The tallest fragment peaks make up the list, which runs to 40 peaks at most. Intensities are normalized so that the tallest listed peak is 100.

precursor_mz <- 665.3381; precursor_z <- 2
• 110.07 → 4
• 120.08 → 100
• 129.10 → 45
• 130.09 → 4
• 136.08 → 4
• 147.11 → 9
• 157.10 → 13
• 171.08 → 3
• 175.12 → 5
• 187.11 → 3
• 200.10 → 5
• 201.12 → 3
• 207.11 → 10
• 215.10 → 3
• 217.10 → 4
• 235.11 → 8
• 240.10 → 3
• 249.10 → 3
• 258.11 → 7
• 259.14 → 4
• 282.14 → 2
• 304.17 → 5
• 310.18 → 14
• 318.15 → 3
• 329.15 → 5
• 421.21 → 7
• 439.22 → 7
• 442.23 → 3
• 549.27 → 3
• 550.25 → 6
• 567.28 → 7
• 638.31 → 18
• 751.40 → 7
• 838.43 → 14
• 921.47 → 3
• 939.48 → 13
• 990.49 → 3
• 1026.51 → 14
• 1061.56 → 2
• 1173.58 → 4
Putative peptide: GVFSTSLAQEYK
Assignment confidence: confident, 99%
Mods: none | Elemental formula: C60H92N14O20 | Calculated mass: 1328.6612 Da | Explained intensity: 90% | Observed mass: 1328.662 Da | Stretches of unproven order: G1-V2
Matched peaks:
147.11 y1
310.18 y2
439.22 y3
567.28 y4
638.31 y5
751.40 y6
838.43 y7
939.48 y8
1026.51 y9
1173.58 y10
157.10 b2
304.17 b3
130.09 y1-NH3
421.21 y3-H2O
549.27 y4-H2O
550.25 y4-NH3
921.47 y8-H2O
129.10 a2
200.10 int. AQ
201.12 int. SL
207.11 int. FS-CO
217.10 int. FS-H2O
235.11 int. FS
240.10 int. QE-H2O
258.11 int. QE
329.15 int. AQE
442.23 int. LAQE
120.08 imm F
136.08 imm Y

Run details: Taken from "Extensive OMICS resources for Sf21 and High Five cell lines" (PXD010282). The study covers Spodoptera frugiperda and Trichoplusia ni. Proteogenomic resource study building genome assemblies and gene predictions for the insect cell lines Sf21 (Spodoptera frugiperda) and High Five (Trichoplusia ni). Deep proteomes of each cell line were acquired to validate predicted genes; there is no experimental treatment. The sample: strain: Sf21; material: cells; extract: tryptic peptides, high pH reversed-phase prefractionated; method: MaxQuant Andromeda peak list, HCD FTMS. Digested with trypsin. The software merged each recognised isotope cluster into one peak at charge 1.